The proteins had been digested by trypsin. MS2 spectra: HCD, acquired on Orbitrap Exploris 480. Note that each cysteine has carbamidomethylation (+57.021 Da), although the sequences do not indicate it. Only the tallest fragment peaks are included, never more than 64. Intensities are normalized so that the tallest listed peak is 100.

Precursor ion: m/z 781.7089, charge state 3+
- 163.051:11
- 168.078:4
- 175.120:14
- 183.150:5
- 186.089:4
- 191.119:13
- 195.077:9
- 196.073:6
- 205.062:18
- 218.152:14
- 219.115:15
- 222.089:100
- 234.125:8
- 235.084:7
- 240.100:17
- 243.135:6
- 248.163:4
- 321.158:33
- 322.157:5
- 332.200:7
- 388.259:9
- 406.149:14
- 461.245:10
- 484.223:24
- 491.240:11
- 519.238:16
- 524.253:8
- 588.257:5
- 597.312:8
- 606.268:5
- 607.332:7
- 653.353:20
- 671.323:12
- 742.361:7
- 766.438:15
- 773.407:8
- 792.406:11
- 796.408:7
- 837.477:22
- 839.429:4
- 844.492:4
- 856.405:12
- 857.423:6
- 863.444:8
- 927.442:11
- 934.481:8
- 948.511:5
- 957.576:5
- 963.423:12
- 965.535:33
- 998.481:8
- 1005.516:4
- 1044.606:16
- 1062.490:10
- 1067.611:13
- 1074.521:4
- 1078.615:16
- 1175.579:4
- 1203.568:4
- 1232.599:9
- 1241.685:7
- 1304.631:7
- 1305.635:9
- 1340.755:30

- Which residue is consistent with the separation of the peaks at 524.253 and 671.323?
  Peak-to-peak difference 147.070; matches phenylalanine (F), residue mass 147.068.

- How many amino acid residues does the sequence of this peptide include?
  The peptide is 22 residues long.

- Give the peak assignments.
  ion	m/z
y1 +R	175.120
y4 +TM(ox)T	524.253
y5 +F	671.323
y6 +A	742.361
y7 +N	856.405
y8 +A	927.442
y9 +A	998.481
b2 +AF	219.115
b3 +I	332.200
b4 +E	461.245
b10	1074.521
b11 +E	1203.568
y7-CH4SO	792.406
y8-CH4SO	863.444
y9-CH4SO	934.481
y10-CH4SO	1005.516
a2	191.119

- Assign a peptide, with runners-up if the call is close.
  1. AFIEINEEGAEAAAANAFTM(ox)TR 0.99

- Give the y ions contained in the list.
  y1, y4, y5, y6, y7, y8 and y9.

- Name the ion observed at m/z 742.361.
  m/z 742.361 represents y6, namely the last 6 residues (AFTMTR), charge 1+.